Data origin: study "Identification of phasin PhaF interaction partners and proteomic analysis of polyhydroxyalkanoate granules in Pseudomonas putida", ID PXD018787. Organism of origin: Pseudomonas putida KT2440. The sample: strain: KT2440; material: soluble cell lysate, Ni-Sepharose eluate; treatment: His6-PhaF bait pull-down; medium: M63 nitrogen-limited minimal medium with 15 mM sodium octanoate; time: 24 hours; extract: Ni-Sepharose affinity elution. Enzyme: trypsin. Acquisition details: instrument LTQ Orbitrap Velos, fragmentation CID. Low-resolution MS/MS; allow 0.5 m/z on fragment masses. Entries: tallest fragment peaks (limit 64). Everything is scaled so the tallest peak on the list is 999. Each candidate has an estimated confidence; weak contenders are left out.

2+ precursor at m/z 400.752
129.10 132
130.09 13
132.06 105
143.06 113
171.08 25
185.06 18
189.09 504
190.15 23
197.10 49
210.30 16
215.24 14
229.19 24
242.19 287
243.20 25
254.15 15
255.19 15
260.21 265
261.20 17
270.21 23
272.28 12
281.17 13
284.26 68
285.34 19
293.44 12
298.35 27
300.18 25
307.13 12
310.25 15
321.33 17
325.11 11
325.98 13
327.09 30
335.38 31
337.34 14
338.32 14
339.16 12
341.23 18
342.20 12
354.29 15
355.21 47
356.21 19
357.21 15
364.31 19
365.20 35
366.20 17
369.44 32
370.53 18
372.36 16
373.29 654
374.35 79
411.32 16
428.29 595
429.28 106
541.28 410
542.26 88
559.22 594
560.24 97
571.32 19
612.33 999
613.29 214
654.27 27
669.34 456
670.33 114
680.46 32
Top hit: MKPALLK
Confidence: 0.90
Modified residues: none; Calculated mass: 799.4990 Da; Matched intensity: 47%; Backbone bonds with an ion: 3 of 6; Source protein: Holin regulator of murein hydrolases (cidA, Q88E42); Position in protein: 1-7; Taxon: Pseudomonas putida; Observed mass: 799.489 Da; Residues the ladder does not order: K2-A4
Marked peaks: 129.10 y1-H2O | 242.19 b2-H2O or y2-H2O | 260.21 y2 or b2 | 335.38 y6^2 | 355.21 y3-H2O | 373.29 y3 | 374.35 y3 iso1 | 428.29 b4 | 429.28 b4 iso1 | 541.28 y5 or b5 | 654.27 b6 | 669.34 y6 | 670.33 y6 iso1